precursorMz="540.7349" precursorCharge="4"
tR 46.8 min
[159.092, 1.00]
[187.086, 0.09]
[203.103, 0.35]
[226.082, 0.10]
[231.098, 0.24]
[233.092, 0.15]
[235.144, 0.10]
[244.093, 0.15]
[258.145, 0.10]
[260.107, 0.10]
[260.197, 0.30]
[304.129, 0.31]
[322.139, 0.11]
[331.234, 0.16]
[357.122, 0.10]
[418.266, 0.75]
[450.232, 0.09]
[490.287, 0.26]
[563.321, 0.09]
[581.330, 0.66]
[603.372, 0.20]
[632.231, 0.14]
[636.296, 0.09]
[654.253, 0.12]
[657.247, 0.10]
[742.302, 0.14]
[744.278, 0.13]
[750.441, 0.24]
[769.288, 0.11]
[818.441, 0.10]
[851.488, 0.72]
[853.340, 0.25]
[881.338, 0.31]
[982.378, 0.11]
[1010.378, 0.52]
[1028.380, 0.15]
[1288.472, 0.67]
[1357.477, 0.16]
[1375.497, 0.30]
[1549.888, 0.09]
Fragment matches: 260.20 is y2+ +IK; 331.23 is y3+ +A; 418.27 is y4+ +S; 581.33 is y5+ +Y; 244.09 is b2+ +EN; 563.32 is y5-H2O+; 226.08 is b2-H2O+; 357.12 is b3-H2O+; 657.25 is b5-H2O+; 744.28 is b6-H2O+; 881.34 is b7-H2O+; 1010.38 is b8-H2O+; 1288.47 is b10-H2O+; 1375.50 is b11-H2O+; 304.13 is int. YSA-H2O; 322.14 is int. YSA; 159.09 is immonium W
Candidate sequences: {"ENMYHSHEYDSWYSAIK": 0.90}
PTMs: none
Formula: C97H130N24O31S
Mass error: +2.3 ppm
Matched intensity: 59%
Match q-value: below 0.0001
Observed mass: 2158.910 Da
Probably co-isolated: TETFITLEK/2 at m/z 541.29, with 231.10 is b2+; 490.29 is y4+; 603.37 is y5+; 750.44 is y6+; 851.49 is y7+

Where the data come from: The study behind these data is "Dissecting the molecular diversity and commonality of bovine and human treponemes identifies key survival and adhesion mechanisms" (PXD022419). The sample: organism: Treponema phagedenis; material: cell pellet. Digest: trypsin. The instrument used was Q Exactive.